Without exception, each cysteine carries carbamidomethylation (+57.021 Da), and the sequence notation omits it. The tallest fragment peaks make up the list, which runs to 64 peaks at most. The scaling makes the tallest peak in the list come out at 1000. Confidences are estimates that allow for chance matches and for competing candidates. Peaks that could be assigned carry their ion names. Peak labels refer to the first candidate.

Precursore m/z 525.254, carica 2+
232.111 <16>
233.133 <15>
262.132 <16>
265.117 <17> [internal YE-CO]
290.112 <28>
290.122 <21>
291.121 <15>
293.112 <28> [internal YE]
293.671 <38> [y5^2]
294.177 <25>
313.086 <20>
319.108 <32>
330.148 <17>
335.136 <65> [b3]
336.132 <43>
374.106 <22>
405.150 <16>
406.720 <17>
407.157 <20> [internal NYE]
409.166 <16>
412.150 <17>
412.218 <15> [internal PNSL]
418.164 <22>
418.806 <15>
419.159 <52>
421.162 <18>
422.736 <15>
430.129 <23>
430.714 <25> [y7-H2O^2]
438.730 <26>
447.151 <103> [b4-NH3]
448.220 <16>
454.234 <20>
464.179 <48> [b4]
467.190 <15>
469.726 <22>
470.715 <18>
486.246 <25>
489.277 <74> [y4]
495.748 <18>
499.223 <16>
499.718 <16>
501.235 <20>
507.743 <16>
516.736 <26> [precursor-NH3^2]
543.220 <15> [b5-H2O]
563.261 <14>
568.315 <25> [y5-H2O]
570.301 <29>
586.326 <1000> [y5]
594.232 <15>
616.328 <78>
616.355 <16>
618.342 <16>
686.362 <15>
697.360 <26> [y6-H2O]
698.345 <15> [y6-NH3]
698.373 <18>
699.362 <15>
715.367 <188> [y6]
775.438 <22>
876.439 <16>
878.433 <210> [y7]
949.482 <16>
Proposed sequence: GNYEPNSLR
Conf.: 0.99
PTMs: none | Formula: C44H68N14O16 | Calculated mass: 1048.4938 Da | Matched intensity: 66% | Cleavages seen: 4 of 8 | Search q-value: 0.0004 | Protein match: OAR protein (CCNA_00974, A0A0H3C6X0) | Taxon: Caulobacter vibrioides | Measured neutral mass: 1048.493 Da | Order not shown by the fragments: G1-N2, N6-R9

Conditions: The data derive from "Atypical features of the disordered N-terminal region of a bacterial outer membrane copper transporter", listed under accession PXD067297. The biological source of the sample is Caulobacter vibrioides NA1000. Conditions of this sample: strain: NA1000; medium: PYE. Enzymatic digestion was performed using trypsin. Note that the instrument was timsTOF Pro.